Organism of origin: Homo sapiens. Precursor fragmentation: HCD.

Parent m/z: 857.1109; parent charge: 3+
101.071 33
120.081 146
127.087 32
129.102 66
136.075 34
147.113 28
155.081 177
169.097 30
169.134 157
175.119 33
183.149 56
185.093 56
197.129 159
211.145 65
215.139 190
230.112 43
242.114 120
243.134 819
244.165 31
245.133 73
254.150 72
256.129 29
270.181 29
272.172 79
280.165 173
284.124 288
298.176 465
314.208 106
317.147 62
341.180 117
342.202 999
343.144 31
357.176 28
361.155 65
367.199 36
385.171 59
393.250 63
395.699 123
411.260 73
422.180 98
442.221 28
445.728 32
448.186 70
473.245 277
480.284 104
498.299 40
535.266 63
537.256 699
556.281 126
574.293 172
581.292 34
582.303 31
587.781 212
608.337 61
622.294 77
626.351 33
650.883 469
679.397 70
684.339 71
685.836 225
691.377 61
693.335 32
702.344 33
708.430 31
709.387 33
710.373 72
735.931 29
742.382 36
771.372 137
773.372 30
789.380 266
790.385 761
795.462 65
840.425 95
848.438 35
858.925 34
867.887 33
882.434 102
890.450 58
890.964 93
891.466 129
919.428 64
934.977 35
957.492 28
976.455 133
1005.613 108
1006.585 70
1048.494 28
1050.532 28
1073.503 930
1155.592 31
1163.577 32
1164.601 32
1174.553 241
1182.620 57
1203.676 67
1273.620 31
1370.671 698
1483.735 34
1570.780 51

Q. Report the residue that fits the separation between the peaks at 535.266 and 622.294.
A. The gap is 87.028, which matches serine (S), residue mass 87.032.

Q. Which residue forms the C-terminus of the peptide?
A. Arginine [R].

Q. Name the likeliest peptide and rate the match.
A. DIVMTQTPLSLPVTPGEPASISC[+57.0215]R
Conf.: secure, 99%

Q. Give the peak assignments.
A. immonium Q at 101.071, y_1 at 175.119, internal-TPG at 256.129, internal-PLS-H2O at 280.165, internal-PGE at 284.124, internal-PLS at 298.176, internal-LSL at 314.208, internal-MTQ-H2O at 343.144, internal-MTQ at 361.155, internal-TPGE at 385.171, y_7 2+ at 395.699, internal-PLSL at 411.260, y_3 at 422.180, internal-SISC[+57.0215] at 448.186, y_4 at 535.266, y_10 2+ at 537.256, internal-PVTPGE at 581.292, y_11 2+ at 587.781, y_5 at 622.294, y_13 2+ at 685.836, y_6 at 693.335, y_14 2+ at 742.382, b_7-H2O at 771.372, b_7 at 789.380, y_7 at 790.385, y_17 2+ at 890.964, y_17 2+ isotope at 891.466, y_8 at 919.428, y_9 at 976.455, y_10 at 1073.503, y_11 at 1174.553, b_11-NH3 at 1182.620, y_12 at 1273.620, y_13 at 1370.671, y_15 at 1570.780

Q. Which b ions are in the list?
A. b7.